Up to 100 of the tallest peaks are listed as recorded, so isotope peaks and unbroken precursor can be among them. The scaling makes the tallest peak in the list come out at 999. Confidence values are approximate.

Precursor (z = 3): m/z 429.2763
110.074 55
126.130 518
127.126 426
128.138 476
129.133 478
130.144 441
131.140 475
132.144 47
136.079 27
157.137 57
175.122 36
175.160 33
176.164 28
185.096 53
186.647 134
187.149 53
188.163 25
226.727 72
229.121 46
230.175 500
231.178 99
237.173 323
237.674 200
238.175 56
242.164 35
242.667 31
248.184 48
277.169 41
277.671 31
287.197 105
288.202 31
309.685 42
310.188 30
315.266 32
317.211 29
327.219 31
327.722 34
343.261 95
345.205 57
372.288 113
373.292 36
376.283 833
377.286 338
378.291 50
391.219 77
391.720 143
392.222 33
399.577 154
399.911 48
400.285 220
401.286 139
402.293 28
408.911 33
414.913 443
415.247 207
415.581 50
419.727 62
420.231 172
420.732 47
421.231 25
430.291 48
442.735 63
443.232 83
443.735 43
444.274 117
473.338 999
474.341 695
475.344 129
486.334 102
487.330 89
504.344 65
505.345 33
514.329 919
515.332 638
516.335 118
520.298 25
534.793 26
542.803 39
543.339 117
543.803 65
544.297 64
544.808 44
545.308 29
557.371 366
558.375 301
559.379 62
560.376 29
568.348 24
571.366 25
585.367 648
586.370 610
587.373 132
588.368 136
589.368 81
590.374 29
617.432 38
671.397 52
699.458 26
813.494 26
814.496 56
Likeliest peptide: [+229.1629]-GINAIDPK[+229.1629] 0.99
Molecular formula: C52[13C]8H102N12[15N]2O16
Matched intensity: 62%
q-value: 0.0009
Precursor neutral mass: 1284.807 Da
Order taken from the database: none
Assignments:
m/z 126.130: tag reporter
m/z 127.126: tag reporter
m/z 128.138: tag reporter
m/z 129.133: tag reporter
m/z 130.144: tag reporter
m/z 131.140: tag reporter
m/z 132.144: tag reporter M+1
m/z 229.121: int(ID)
m/z 230.175: cleaved tag
m/z 231.178: cleaved tag M+1
m/z 237.173: y2²⁺
m/z 237.674: y2²⁺ M+1
m/z 238.175: y2²⁺ M+2
m/z 287.197: b1
m/z 288.202: b1 M+1
m/z 372.288: a2
m/z 373.292: a2 M+1
m/z 376.283: y1
m/z 377.286: y1 M+1
m/z 378.291: y1 M+2
m/z 400.285: b2
m/z 473.338: y2
m/z 486.334: a3
m/z 514.329: b3
m/z 515.332: b3 M+1
m/z 516.335: b3 M+2
m/z 557.371: a4
m/z 585.367: b4
m/z 588.368: y3
m/z 589.368: y3 M+1
m/z 590.374: y3 M+2

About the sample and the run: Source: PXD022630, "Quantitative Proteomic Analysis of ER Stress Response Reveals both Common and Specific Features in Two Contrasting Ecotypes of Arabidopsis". The specimen is from Arabidopsis thaliana. Sample details: material: whole seedlings. Digestion protease: trypsin. The fragmentation method was HCD, and the measurements were made on Q Exactive.